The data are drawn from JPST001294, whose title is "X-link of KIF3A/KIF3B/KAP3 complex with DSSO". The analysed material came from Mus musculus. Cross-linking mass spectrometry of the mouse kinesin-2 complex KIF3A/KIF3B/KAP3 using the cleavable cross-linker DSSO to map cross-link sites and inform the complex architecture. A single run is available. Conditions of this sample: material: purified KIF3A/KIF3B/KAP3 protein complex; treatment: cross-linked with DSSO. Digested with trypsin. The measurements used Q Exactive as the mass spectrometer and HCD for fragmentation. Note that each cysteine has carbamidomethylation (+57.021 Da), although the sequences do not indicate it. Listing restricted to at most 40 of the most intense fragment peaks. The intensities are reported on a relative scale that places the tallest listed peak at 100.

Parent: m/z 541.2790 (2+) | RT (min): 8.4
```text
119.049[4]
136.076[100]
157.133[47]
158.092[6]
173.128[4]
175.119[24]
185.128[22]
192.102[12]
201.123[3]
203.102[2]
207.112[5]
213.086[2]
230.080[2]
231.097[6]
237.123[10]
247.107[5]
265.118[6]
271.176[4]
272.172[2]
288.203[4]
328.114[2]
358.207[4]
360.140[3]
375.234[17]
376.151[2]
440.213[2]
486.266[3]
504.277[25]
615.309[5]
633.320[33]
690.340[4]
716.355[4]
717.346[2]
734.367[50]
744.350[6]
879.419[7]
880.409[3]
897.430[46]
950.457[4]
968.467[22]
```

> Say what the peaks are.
{"175.119": "y1 +R", "288.203": "y2 +L", "375.234": "y3 +S", "504.277": "y4 +E", "633.320": "y5 +E", "734.367": "y6 +T", "897.430": "y7 +Y", "968.467": "y8 +A", "185.128": "b2 +LA", "158.092": "y1-NH3", "271.176": "y2-NH3", "358.207": "y3-NH3", "486.266": "y4-H2O", "615.309": "y5-H2O", "716.355": "y6-H2O", "717.346": "y6-NH3", "879.419": "y7-H2O", "880.409": "y7-NH3", "440.213": "y7-H2O++", "950.457": "y8-H2O", "157.133": "a2", "173.128": "internal-SL-CO", "201.123": "internal-SL", "203.102": "internal-TE-CO", "213.086": "internal-TE-H2O", "231.097": "internal-TE", "237.123": "internal-YT-CO", "247.107": "internal-YT-H2O", "265.118": "internal-YT", "360.140": "internal-TEE", "136.076": "Y immonium"}

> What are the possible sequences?
LAYTEESLR, 99%

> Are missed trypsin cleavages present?
There are none.

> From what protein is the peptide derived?
Kinesin-like protein KIF3A (Kif3a, P28741), residues 655 to 663.

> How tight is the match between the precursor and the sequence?
Using the theoretical m/z of 541.2798, one obtains an error of -1.6 ppm.

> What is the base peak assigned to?
What appears at m/z 136.076 is Y immonium, namely the immonium ion of tyrosine.